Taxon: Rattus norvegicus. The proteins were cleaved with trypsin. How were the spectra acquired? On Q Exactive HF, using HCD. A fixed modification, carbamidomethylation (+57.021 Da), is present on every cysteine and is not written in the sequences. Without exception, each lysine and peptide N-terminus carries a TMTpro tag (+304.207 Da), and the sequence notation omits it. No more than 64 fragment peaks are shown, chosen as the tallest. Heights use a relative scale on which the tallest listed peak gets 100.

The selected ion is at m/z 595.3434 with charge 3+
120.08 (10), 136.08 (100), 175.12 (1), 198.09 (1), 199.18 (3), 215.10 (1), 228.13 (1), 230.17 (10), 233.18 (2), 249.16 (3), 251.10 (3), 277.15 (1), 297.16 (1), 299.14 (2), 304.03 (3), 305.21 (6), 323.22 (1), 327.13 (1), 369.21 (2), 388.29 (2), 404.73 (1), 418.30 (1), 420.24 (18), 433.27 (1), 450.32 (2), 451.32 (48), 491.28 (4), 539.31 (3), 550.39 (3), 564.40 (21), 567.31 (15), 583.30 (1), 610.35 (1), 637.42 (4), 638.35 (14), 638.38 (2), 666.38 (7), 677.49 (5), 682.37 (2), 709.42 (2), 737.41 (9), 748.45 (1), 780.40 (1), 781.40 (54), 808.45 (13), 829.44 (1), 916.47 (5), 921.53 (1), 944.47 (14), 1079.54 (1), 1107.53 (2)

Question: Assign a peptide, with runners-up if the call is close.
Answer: DFVDYYLIK (prob. 99%)

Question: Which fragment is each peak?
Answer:
451.32  y1 +K
564.40  y2 +I
677.49  y3 +L
420.24  b1 +D
567.31  b2 +F
666.38  b3 +V
781.40  b4 +D
944.47  b5 +Y
1107.53  b6 +Y
539.31  a2
638.38  a3
916.47  a5
1079.54  a6
215.10  VD internal
249.16  YL-28 internal
277.15  YL internal
299.14  YY-28 internal
327.13  YY internal
120.08  immonium F
136.08  immonium Y
305.21  whole tag
Probably mixed in: DAFVAIVQSVK (3+, m/z 595.70): b2 491.28, y2 550.39, y3 637.42, b3 638.35, b4 737.41, b5 808.45, b6 921.53